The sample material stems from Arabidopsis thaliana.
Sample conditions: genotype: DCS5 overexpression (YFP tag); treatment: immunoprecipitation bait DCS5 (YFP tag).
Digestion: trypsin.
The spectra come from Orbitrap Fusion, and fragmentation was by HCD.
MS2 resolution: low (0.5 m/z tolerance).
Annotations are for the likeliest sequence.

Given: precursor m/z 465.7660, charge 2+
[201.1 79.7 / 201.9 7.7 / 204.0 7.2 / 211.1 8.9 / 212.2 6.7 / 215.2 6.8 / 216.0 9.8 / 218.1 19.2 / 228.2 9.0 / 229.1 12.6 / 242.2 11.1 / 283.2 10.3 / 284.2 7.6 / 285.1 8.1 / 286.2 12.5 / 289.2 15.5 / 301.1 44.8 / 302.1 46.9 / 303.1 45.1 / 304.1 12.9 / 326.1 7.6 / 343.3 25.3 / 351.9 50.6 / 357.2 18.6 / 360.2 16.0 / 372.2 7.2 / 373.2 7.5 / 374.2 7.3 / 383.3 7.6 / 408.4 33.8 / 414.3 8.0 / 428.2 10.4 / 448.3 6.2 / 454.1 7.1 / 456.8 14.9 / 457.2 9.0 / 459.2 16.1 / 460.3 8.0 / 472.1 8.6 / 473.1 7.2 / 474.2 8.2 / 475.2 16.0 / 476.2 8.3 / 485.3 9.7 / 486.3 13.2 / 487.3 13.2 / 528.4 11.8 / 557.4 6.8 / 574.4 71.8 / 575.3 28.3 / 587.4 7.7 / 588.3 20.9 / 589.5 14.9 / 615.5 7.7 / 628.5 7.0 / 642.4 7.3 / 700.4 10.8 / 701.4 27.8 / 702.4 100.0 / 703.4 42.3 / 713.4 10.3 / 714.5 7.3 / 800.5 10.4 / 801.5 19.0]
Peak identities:
218.1  y2
289.2  y3
360.2  y4
459.2  y5
574.4  y6
702.4  y7
351.9  y7++
408.4  y8++
229.1  b2
357.2  b3
472.1  b4
642.4  b6
713.4  b7
211.1  b2-H2O
454.1  b4-H2O
201.1  a2
456.8  precursor-H2O++
575.3  y6 isotope
703.4  y7 isotope
Possible sequences:
- DLKDVAAAK (0.99)
Modified residues: none
Chemical formula: C40H71N11O14
Theoretical neutral mass: 929.5182 Da
Matched intensity: 49%
Bond coverage: 7 of 8
Observed mass: 929.517 Da
Specificity: one end was not made by the enzyme